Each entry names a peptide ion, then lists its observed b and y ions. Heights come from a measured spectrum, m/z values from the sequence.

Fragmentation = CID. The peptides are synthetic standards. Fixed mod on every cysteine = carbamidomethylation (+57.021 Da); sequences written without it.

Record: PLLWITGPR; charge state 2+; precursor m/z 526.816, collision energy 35
211.144   34 = b2
272.172   4 = y2
324.228   26 = b3
329.193   23 = y3
421.748   2 = y7^2+
430.241   36 = y4
510.307   21 = b4
543.325   43 = y5
623.392   16 = b5
724.439   13 = b6
729.404   80 = y6
781.461   2 = b7
842.488   100 = y7
955.572   9 = y8

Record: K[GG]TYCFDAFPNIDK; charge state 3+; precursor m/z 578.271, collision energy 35
262.140   3 = y2
293.663   15 = y5^2+
334.147   2 = b4^2+
344.193   5 = b2
367.198   14 = y6^2+
375.224   2 = y3
402.716   6 = y7^2+
407.681   6 = b5^2+
460.230   5 = y8^2+
465.195   32 = b6^2+
489.267   3 = y4
500.713   31 = b7^2+
507.256   5 = b3
533.764   3 = y9^2+
586.320   100 = y5
622.774   2 = b9^2+
667.287   8 = b4
679.795   1 = b10^2+
695.311   3 = y11^2+
733.388   32 = y6
736.337   5 = b11^2+
793.851   5 = b12^2+
804.425   17 = y7
814.355   7 = b5
919.452   7 = y8
929.382   8 = b6
1000.419   11 = b7
1066.520   1 = y9
1147.488   4 = b8
1389.614   2 = y11
1490.662   1 = y12

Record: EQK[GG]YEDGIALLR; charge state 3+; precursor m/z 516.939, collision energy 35
175.119   2 = y1
236.666   2 = y4^2+
258.108   2 = b2
288.203   11 = y2
293.208   5 = y5^2+
321.719   2 = y6^2+
379.232   3 = y7^2+
396.680   1 = b5^2+
401.287   29 = y3
454.193   2 = b6^2+
472.324   100 = y4
482.704   9 = b7^2+
500.246   1 = b3
525.285   4 = y9^2+
539.246   9 = b8^2+
574.765   5 = b9^2+
585.408   6 = y5
631.307   2 = b10^2+
642.430   7 = y6
646.354   8 = y10^2+
687.849   1 = b11^2+
757.457   6 = y7
792.352   1 = b5